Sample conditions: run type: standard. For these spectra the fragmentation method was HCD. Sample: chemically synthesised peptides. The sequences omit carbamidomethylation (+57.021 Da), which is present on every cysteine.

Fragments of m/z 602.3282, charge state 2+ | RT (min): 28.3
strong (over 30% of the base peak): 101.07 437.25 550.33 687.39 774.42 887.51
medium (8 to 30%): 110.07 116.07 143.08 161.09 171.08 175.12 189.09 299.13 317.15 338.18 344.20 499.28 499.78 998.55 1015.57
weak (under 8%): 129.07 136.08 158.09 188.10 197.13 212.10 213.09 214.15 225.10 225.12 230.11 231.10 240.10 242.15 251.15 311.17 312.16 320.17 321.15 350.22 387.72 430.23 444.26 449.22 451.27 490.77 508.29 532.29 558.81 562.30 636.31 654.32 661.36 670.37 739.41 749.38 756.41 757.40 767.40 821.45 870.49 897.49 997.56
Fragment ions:
* 175.12 = y1 +R
* 338.18 = y2 +Y
* 437.25 = y3 +V
* 550.33 = y4 +L
* 687.39 = y5 +H
* 344.20 = y5++
* 774.42 = y6 +S
* 387.72 = y6++
* 887.51 = y7 +L
* 444.26 = y7++
* 1015.57 = y8 +Q
* 508.29 = y8++
* 558.81 = y9++ +T
* 189.09 = b2 +ST
* 317.15 = b3 +Q
* 430.23 = b4 +L
* 654.32 = b6 +SH
* 767.40 = b7 +L
* 158.09 = y1-NH3
* 320.17 = y2-H2O
* 321.15 = y2-NH3
* 670.37 = y5-NH3
* 756.41 = y6-H2O
* 757.40 = y6-NH3
* 870.49 = y7-NH3
* 997.56 = y8-H2O
* 998.55 = y8-NH3
* 499.28 = y8-H2O++
* 499.78 = y8-NH3++
* 171.08 = b2-H2O
* 299.13 = b3-H2O
* 636.31 = b6-H2O
* 161.09 = a2
* 739.41 = a7
* 212.10 = TQ-H2O internal
* 214.15 = QL-CO internal
* 225.10 = SH internal
* 230.11 = TQ internal
* 242.15 = QL internal
* 251.15 = HL internal
* 350.22 = HLV internal
* 451.27 = LSHL internal
* 101.07 = immonium Q
* 110.07 = immonium H
* 136.08 = immonium Y
Sequences that fit:
* STQLSHLVYR, probability 99%
Mods: none | Elemental formula: C53H86N16O16 | Monoisotopic mass: 1202.6408 Da | Precursor error: +0.9 ppm | Intensity explained: 88% | Bonds covered: 9 of 9